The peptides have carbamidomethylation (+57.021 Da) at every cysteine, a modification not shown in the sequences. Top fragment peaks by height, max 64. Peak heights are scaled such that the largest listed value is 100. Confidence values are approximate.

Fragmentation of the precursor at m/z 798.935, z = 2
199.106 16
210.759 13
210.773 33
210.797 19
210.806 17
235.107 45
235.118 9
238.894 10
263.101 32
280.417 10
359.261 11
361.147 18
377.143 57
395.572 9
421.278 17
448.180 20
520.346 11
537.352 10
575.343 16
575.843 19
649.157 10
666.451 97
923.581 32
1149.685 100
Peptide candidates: {"DFNAPEGSLPPLLVK": "90%"}
Modifications: none | Explained intensity: 72% | Source protein: Uncharacterized protein LOC116297910 (LOC116297910, A0A6P8I3Q6)
Fragment assignments: [(235.107, "a2+"), (263.101, "b2+"), (359.261, "y3+"), (377.143, "b3+"), (421.278, "internal LPPL"), (448.180, "b4+"), (520.346, "internal PPLLV"), (575.343, "y11++"), (575.843, "y11++ isotope"), (666.451, "y6+"), (923.581, "y9+"), (1149.685, "y11+")]

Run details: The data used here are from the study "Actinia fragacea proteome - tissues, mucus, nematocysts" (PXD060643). The material is from Actinia fragacea. Conditions of this sample: extract: SDT buffer protein extract, trypsin digest. Proteins were proteolysed with trypsin. MS used: Q Exactive HF.